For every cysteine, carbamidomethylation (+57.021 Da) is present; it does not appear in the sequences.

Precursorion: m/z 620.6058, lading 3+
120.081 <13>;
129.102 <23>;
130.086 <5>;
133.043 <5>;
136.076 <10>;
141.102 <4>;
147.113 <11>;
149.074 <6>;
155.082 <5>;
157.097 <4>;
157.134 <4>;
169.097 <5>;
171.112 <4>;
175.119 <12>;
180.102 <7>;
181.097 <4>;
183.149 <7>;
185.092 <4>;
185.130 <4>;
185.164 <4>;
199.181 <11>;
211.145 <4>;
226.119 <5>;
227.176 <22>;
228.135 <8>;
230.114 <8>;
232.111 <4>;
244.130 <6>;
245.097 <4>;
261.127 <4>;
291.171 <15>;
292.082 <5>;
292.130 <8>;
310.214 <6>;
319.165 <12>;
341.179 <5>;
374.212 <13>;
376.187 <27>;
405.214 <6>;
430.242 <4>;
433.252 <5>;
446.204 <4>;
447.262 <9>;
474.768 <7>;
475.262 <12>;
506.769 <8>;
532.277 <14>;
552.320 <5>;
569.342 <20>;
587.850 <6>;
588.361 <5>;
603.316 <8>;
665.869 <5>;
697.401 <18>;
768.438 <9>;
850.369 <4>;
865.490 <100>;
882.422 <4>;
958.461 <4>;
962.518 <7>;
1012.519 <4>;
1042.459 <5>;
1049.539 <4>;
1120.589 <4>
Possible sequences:
- MCVLNEACEEDAYKK: favoured
Annotated peaks:
y1: 147.113
y7: 882.422
y8: 1042.459
b2: 292.082
y1-H2O: 129.102
y1-NH3: 130.086
Imm-C(cam): 133.043
Imm-Y: 136.076

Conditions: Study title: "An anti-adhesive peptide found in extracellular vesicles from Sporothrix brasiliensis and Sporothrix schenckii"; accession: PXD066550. Taxon: Sporothrix sp. Digestion: trypsin. Which instrument and fragmentation? Orbitrap Exploris 480 and HCD.